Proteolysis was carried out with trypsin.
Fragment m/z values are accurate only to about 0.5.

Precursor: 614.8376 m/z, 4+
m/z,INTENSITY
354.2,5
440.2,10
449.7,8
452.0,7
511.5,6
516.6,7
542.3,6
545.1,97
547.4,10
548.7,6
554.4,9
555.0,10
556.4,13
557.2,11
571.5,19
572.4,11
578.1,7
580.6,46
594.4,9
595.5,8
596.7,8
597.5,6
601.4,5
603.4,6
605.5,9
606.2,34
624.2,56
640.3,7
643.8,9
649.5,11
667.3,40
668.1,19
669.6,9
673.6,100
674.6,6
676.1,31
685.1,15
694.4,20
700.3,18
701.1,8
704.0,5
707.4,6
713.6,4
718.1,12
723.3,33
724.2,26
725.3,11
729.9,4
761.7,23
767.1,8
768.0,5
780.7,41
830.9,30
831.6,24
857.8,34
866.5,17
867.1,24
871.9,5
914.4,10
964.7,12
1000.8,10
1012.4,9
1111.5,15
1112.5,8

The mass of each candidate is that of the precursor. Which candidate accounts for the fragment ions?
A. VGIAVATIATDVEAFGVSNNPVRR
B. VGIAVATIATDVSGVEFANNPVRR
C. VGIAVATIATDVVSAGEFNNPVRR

VGIAVATIATDVVSAGEFNNPVRR, choice C. Matches (b and y ions) = 16 for A, 17 for B and 21 for C.

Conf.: 0.99
Annotated peaks:
m/z 440.2: b5
m/z 452.0: y7^2+
m/z 511.5: b6
m/z 545.1: y9^2+
m/z 547.4: b12-18^2+
m/z 556.4: b12^2+
m/z 578.1: y16^3+
m/z 580.6: y10^2+
m/z 594.4: b7-18
m/z 606.2: b13^2+
m/z 624.2: y11^2+
m/z 649.5: b14^2+ or y18^3+
m/z 673.6: y12^2+
m/z 676.1: b15-18^2+
m/z 685.1: b15^2+
m/z 707.4: b8-18
m/z 713.6: b16^2+
m/z 723.3: y13^2+
m/z 729.9: y21^3+
m/z 780.7: y14^2+
m/z 830.9: y15^2+
m/z 866.5: y16^2+
m/z 1012.4: b11
m/z 1111.5: b12
m/z 1112.5: b12 iso1